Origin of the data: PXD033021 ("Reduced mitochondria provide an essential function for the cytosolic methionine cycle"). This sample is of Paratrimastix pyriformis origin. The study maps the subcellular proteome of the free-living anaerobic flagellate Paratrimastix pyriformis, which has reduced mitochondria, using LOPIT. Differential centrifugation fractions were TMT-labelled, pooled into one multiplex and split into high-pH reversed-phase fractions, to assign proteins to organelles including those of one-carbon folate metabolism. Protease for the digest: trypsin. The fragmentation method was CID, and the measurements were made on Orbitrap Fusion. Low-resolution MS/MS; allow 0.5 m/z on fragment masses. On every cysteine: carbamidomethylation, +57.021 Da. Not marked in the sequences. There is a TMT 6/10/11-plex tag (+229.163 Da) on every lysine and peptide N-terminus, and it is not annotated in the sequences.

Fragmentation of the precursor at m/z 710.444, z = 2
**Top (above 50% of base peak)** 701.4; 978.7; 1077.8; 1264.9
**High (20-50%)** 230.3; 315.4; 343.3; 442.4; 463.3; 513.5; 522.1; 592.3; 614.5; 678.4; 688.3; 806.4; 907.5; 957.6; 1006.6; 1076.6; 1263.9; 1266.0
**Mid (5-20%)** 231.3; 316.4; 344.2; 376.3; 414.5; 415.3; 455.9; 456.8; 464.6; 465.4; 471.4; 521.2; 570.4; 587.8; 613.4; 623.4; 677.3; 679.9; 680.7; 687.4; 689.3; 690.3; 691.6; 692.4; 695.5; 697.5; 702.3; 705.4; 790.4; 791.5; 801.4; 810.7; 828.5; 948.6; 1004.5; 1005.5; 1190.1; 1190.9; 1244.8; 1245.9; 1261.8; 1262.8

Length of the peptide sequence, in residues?
9 residues long.

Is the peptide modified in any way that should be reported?
No modification to report.

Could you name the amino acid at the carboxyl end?
K, that is, lysine.

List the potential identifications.
LVATTLESK
Assignment confidence: almost certain, 99%

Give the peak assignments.
376.3 = y1+ | 463.3 = y2+ | 592.3 = y3+ | 705.4 = y4+ | 806.4 = y5+ | 907.5 = y6+ | 978.7 = y7+ | 1077.8 = y8+ | 343.3 = b1+ | 442.4 = b2+ | 513.5 = b3+ | 614.5 = b4+ | 828.5 = b6+ | 957.6 = b7+ | 697.5 = b5-H2O+ | 810.7 = b6-H2O+ | 315.4 = a1+ | 414.5 = a2+ | 687.4 = y4-H2O+ or a5+ | 701.4 = parent-H2O++

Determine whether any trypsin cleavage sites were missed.
It has none.

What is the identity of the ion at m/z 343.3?
m/z 343.3: b1+, the first residue (L), charge 1+.

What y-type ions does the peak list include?
y1, y2, y3, y4, y5, y6, y7 and y8.